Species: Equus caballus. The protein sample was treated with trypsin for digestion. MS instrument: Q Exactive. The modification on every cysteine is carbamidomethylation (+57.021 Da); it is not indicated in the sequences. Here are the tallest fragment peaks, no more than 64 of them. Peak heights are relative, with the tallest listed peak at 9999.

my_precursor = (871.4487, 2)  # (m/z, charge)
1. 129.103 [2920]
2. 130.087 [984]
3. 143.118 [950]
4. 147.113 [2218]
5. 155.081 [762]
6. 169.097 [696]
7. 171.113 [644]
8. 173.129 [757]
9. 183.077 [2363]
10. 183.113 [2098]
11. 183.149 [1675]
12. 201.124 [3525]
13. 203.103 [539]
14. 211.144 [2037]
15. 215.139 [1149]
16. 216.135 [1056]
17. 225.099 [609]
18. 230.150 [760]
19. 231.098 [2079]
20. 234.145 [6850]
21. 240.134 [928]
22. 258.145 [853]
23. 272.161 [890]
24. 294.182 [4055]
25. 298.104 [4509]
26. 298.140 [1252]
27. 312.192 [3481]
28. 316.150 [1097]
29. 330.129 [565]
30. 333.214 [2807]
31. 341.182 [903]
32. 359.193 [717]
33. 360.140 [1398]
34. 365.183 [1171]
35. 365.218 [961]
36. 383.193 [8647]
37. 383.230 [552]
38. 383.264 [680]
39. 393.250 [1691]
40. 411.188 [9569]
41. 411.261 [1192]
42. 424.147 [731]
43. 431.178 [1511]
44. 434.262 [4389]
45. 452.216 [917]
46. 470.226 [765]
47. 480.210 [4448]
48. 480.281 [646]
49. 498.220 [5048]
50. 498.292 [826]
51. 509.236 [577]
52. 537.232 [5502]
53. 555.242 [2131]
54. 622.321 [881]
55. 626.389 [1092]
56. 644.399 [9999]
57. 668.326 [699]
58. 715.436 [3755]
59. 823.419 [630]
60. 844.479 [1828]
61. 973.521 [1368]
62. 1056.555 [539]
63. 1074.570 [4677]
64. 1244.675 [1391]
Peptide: (-17.03)-QADLSGITEEAPLTVSK, secure, 99%
Precursor error: +2.7 ppm
Backbone bonds with an ion: 14 of 16
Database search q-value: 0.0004
Order not shown by the fragments: Q1-A2, P12-L13
Fragment annotation:
644.40,y6
411.19,b4
383.19,a4
234.15,y2
537.23,b6-H2O
498.22,b5
1074.57,y10
298.10,b3
480.21,b5-H2O
434.26,y4
294.18,PLT-H2O internal
715.44,y7
201.12,LS internal
312.19,PLT internal
129.10,y1-H2O
333.21,y3
183.08,b2
147.11,y1
555.24,b6
183.11,LS-H2O internal
231.10,TE internal
211.14,PL internal
844.48,y8
183.15,PL-CO internal
431.18,TEEA internal
360.14,TEE internal
1244.68,y12
973.52,y9
298.14,EAP internal
411.26,PLTV internal
215.14,IT internal
316.15,DLS internal
626.39,y6-H2O
216.14,y2-H2O
130.09,y1-NH3
143.12,GI-CO internal
240.13,LSG-H2O internal
272.16,GIT internal
258.15,LSG internal
498.29,PLTVS internal
470.23,a5
155.08,a2
173.13,LS-CO internal
359.19,SGIT internal
668.33,b7
169.10,AP internal
171.11,GI internal
330.13,EEA internal
383.23,APLT internal
1056.56,y10-H2O
203.10,TE-CO internal